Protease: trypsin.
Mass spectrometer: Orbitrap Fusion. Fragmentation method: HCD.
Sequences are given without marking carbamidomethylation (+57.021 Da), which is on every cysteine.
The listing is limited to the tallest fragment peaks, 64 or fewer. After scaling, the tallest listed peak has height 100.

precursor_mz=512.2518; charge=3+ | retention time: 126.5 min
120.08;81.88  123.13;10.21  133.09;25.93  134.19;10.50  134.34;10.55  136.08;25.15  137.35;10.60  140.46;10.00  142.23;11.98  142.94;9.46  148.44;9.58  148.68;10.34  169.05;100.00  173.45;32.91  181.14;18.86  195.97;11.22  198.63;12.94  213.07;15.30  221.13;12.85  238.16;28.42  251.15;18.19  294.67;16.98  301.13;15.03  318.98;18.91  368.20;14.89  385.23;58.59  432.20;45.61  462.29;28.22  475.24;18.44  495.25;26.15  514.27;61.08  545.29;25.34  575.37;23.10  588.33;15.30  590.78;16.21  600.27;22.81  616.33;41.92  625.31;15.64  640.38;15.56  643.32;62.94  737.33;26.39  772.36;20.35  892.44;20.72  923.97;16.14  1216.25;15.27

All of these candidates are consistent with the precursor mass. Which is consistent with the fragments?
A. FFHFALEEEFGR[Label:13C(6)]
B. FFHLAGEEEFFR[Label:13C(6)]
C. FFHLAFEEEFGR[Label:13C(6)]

Answer: C (FFHLAFEEEFGR[Label:13C(6)]).

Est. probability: 99%
Ions assigned: {"181.14": "y1", "238.16": "y2", "385.23": "y3", "514.27": "y4", "643.32": "y5", "772.36": "y6", "432.20": "b3", "545.29": "b4", "616.33": "b5", "892.44": "b7", "221.13": "y2-NH3", "368.20": "y3-NH3", "625.31": "y5-H2O", "588.33": "a5", "251.15": "HL internal", "120.08": "immonium F"}